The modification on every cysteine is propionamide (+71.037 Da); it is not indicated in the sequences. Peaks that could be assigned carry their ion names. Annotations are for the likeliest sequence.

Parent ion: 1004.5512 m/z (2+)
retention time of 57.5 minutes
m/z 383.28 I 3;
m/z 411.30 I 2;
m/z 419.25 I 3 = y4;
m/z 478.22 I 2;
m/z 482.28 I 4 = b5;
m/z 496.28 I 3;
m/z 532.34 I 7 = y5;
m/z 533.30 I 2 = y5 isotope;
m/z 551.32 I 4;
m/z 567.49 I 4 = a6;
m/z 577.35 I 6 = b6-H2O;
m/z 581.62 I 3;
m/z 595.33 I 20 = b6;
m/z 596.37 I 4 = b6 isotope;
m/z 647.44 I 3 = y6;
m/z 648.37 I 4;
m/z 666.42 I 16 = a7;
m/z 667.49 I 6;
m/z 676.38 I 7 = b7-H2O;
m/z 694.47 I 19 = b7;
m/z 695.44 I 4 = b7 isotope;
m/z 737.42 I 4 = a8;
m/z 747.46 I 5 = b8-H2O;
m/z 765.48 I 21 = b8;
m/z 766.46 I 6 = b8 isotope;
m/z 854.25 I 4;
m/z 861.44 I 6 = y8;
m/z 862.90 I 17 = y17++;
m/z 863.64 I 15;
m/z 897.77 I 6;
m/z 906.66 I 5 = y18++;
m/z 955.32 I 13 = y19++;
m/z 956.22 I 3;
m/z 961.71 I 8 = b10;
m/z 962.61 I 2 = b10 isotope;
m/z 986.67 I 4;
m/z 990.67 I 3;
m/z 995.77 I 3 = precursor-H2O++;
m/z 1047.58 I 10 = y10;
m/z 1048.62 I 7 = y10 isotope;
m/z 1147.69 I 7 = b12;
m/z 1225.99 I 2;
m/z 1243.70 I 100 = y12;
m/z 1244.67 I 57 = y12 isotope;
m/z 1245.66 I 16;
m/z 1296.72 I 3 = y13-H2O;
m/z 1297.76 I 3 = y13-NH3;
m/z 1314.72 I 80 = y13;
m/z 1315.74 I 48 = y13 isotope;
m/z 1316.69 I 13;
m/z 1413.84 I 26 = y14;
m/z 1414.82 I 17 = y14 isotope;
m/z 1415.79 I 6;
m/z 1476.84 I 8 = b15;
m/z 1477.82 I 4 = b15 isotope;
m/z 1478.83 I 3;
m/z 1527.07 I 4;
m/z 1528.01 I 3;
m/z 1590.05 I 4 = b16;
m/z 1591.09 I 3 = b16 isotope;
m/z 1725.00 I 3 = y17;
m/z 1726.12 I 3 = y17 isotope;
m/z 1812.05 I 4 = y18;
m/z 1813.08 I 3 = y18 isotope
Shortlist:
  VPSPTLVAPVGETLDISGQK [near certain]
Mods: none; Calculated mass: 2007.0888 Da; Mass error: -0.5 ppm; Share of listed intensity explained: 84%; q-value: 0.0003; Precursor neutral mass: 2007.088 Da; Residues the ladder does not order: P4-T5, P9-V10, G11-E12, T13-L14, S17-K20

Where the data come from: Conditions of this sample: run type: fraction series; organism: Methanosaeta and Candidatus Velamenicoccus archaeovorus (enrichment culture); material: cells; medium: methanogenic medium with limonene as carbon source; fraction: gel slice 10. Digestion of the proteins employed trypsin. The mass spectrometer used was LTQ Orbitrap Velos, with CID as the fragmentation method. Fragment masses are of low resolution, good to about 0.5 m/z.